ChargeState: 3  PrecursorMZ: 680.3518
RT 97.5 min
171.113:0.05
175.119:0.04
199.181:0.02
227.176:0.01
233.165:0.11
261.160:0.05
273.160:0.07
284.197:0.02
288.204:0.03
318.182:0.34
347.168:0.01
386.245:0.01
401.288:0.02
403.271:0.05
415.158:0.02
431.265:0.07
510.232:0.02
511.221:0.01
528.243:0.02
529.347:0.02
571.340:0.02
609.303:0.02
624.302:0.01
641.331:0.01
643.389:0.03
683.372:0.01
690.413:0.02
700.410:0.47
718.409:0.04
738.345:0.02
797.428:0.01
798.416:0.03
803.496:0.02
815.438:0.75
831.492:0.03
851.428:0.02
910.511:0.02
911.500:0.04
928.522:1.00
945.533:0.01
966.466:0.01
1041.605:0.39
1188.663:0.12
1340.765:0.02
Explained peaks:
internal FI-CO: 233.17
internal FI: 261.16
internal LG: 171.11
y1: 175.12
b6: 718.41
b7: 831.49
y6: 738.35
b5: 571.34
y5: 609.30
a7: 803.50
y4: 510.23
a6: 690.41
internal LGI: 284.20
y7: 851.43
b8: 945.53
y3: 347.17
Likeliest peptide: RLGIMFINQDLEVYN[Deamidated]GR - fairly high, 90%
Monoisotopic mass: 2038.0306 Da
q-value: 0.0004
Order not shown by the fragments: R1-M5, Q9-D10, N15-G16

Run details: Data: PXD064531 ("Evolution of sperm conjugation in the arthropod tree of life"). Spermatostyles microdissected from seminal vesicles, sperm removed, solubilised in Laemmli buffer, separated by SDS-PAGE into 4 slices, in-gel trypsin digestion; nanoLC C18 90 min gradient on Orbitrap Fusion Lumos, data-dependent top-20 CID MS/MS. Conditions of this sample: organism: Cuerna striata; material: spermatostyles (pooled from several males); extract: SDS-PAGE gel slice, in-gel tryptic digest; fraction: gel slice 4. Proteins were subjected to digestion with trypsin. The spectra were recorded on Orbitrap Fusion Lumos.